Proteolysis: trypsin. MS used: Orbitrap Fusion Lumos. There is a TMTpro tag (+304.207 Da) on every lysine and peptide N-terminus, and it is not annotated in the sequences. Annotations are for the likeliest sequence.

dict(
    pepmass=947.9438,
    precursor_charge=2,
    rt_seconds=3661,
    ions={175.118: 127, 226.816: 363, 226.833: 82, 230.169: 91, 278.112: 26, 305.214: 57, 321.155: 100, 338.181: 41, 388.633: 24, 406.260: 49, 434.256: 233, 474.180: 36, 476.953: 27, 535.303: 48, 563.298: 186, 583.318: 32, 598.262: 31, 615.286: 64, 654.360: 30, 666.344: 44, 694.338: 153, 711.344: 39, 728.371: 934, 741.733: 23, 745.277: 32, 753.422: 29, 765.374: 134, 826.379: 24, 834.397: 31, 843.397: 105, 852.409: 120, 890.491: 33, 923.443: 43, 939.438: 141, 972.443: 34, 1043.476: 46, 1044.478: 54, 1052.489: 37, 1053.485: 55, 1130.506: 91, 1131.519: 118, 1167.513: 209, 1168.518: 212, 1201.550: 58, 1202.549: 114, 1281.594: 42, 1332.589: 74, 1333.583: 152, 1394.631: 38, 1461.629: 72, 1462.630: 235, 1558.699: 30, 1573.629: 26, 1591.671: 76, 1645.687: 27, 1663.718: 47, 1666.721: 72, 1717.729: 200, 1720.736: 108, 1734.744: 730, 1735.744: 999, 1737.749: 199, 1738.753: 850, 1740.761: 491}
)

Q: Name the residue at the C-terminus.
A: That is arginine (R).

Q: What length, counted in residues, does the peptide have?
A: Its length is 14 residues.

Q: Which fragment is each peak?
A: 175.118 -> y1 +R, 338.181 -> y2 +Y, 615.286 -> y5 +GGY, 728.371 -> y6 +L, 843.397 -> y7 +D, 972.443 -> y8 +E, 1043.476 -> y9 +A, 1130.506 -> y10 +S, 1201.550 -> y11 +A, 1332.589 -> y12 +M, 1461.629 -> y13 +E, 434.256 -> b1 +E, 563.298 -> b2 +E, 694.338 -> b3 +M, 765.374 -> b4 +A, 852.409 -> b5 +S, 923.443 -> b6 +A, 1052.489 -> b7 +E, 1167.513 -> b8 +D, 1394.631 -> b11 +LGG, 321.155 -> y2-17, 598.262 -> y5-17, 711.344 -> y6-17, 834.397 -> b5-18, 406.260 -> a1, 535.303 -> a2, 666.344 -> a3, 278.112 -> internal GGY, 305.214 -> intact tag, 1044.478 -> y9 13C, 1131.519 -> y10 13C, 1168.518 -> b8 13C

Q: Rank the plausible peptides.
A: EEMASAEDLGGYYR (0.99)